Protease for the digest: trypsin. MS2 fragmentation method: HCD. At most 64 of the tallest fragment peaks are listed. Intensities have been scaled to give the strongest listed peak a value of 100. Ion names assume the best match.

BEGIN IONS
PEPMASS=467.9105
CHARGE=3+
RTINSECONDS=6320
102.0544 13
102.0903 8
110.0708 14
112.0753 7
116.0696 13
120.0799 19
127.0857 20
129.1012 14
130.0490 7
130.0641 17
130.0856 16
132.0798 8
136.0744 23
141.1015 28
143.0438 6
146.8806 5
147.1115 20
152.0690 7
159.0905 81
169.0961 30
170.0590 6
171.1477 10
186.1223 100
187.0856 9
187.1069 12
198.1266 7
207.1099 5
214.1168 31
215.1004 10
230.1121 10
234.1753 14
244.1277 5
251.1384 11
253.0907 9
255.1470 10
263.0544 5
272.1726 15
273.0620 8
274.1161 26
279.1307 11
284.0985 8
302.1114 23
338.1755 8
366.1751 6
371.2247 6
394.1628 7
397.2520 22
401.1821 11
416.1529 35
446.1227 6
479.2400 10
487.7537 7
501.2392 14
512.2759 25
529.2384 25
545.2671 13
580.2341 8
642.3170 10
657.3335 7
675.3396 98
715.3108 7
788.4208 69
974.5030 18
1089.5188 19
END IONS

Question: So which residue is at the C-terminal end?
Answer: K (lysine).

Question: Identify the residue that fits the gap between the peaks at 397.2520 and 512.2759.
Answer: The spacing of 115.0239 matches aspartate (D), whose residue mass is 115.0269.

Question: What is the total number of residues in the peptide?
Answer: It contains 11 residues.

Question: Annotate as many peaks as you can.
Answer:
y1 +K: 147.1115
y3 +HI: 397.2520
y4 +D: 512.2759
y5 +Y: 675.3396
y5²⁺: 338.1755
y6 +L: 788.4208
y7 +W: 974.5030
y7²⁺: 487.7537
y8 +D: 1089.5188
y8²⁺: 545.2671
b2 +NV: 214.1168
y1-H2O: 129.1012
y1-NH3: 130.0856
y5-H2O: 657.3335
y7-NH3²⁺: 479.2400
a2: 186.1223
internal-VD-CO: 187.1069
internal-VD: 215.1004
internal-DH: 253.0907
internal-DW-CO: 274.1161
internal-DW: 302.1114
internal-DHI: 366.1751
internal-YDH: 416.1529
internal-LYDH: 529.2384
imm(H): 110.0708
imm(Y): 136.0744
imm(W): 159.0905

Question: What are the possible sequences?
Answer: NVVDWLYDHIK - confident, 99%